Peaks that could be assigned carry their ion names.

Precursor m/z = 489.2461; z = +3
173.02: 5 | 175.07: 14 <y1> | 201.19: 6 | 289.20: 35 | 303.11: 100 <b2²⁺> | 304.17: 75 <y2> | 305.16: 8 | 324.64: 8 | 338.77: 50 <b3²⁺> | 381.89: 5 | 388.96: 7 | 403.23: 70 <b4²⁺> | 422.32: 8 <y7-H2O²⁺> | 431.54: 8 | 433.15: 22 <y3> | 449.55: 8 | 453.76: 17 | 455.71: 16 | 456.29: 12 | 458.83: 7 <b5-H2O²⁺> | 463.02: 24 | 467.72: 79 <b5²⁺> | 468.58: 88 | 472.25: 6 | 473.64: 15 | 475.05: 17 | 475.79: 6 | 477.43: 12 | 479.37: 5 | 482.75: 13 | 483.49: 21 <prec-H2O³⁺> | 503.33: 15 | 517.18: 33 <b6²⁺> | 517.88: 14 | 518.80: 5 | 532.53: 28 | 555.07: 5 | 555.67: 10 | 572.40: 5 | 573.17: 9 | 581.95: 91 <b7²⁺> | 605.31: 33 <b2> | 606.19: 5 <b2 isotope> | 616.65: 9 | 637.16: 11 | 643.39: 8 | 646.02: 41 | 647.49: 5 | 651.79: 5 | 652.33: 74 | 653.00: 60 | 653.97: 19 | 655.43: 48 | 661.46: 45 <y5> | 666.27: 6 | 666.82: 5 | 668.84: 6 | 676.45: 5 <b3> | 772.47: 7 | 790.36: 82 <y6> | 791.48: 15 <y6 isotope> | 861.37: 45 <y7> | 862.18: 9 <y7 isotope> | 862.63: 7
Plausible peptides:
  [TMTpro]-YHAEEVEER (confidence 99%)
PTMs: a TMTpro tag on the N-terminus; Molecular formula: C57[13C]7H97N15[15N]2O22; Error: -0.3 ppm; Explained intensity: 53%; Backbone bonds with an ion: 7 of 8; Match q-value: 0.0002; Precursor neutral mass: 1464.716 Da; Order taken from the database: Y1-H2

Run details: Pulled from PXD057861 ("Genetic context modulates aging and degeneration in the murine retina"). In terms of species, the sample is from Mus musculus. Experimental condition: material: retina; mixed conditions: nine mouse strains at 4, 12 and 18 months, both sexes, plus pooled carrier channel. Digestion was done with trypsin. Acquired on Orbitrap Eclipse with CID. Low-resolution MS/MS; allow 0.5 m/z on fragment masses.